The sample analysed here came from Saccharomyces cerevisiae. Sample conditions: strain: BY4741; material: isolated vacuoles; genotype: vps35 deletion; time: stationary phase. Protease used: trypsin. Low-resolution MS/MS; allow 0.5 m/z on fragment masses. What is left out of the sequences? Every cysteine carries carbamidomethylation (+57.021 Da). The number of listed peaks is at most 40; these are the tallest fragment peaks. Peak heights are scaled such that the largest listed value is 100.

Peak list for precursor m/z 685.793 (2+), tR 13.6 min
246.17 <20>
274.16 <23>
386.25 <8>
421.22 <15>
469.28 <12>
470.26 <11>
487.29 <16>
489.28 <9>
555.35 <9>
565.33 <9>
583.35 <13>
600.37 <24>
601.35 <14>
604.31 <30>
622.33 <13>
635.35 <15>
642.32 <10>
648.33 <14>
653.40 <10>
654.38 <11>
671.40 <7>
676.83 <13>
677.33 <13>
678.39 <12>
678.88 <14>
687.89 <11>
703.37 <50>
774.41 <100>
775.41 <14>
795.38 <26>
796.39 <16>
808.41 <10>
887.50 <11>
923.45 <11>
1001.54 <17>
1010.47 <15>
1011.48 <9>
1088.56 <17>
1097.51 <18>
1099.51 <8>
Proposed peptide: SWSSQCTLMDR (prob. 99%)
PTMs: only the fixed ones
Theoretical neutral mass: 1369.5755 Da
Organism: Saccharomyces cerevisiae
Precursor neutral mass: 1369.571 Da
Residues the ladder does not order: T7-L8, M9-R11
Identified fragments: 795.38 y6+, 274.16 b2+, 246.17 a2+, 1097.51 y9+, 796.39 y6+ isotope, 421.22 y3+, 1010.47 y8+, 635.35 y5+, 676.83 precursor-H2O++, 923.45 y7+, 642.32 y10++, 1011.48 y8+ isotope